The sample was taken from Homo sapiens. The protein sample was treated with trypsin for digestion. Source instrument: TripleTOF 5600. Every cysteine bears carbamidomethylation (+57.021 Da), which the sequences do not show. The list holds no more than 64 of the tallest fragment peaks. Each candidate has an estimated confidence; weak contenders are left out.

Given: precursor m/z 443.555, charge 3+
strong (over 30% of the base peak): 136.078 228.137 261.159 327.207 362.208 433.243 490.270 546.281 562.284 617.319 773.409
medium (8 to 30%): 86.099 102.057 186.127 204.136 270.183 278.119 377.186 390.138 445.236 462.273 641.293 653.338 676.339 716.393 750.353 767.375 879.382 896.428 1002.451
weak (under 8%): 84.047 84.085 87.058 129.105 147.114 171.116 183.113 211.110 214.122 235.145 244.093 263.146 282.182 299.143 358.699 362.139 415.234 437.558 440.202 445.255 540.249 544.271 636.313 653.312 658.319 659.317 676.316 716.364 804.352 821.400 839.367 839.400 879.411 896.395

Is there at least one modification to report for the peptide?
No.

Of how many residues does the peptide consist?
Number of residues: 12.

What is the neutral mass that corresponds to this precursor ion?
A neutral mass of 1327.643 Da follows from (m/z − 1.00728) × 3.

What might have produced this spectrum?
#1 INVYYNEATGGK: secure

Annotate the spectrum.
147.114 -> y1 | 204.136 -> y2 | 261.159 -> y3 | 362.208 -> y4 | 433.243 -> y5 | 562.284 -> y6 | 676.339 -> y7 | 839.400 -> y8 | 1002.451 -> y9 | 228.137 -> b2 | 327.207 -> b3 | 490.270 -> b4 | 653.338 -> b5 | 767.375 -> b6 | 896.428 -> b7 | 129.105 -> y1-H2O | 186.127 -> y2-H2O | 415.234 -> y5-H2O | 544.271 -> y6-H2O | 658.319 -> y7-H2O | 659.317 -> y7-NH3 | 821.400 -> y8-H2O | 211.110 -> b2-NH3 | 636.313 -> b5-NH3 | 750.353 -> b6-NH3 | 879.382 -> b7-NH3 | 462.273 -> a4 | 437.558 -> p-H2O+++ | 214.122 -> int. NV | 244.093 -> int. NE | 377.186 -> int. NVY | 540.249 -> int. NVYY | 86.099 -> L/I immonium | 102.057 -> E immonium | 136.078 -> Y immonium

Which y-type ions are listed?
y1, y2, y3, y4, y5, y6, y7, y8 and y9.

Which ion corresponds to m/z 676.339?
You are looking at y7 at m/z 676.339, which corresponds to the last 7 residues (NEATGGK), charge 1+.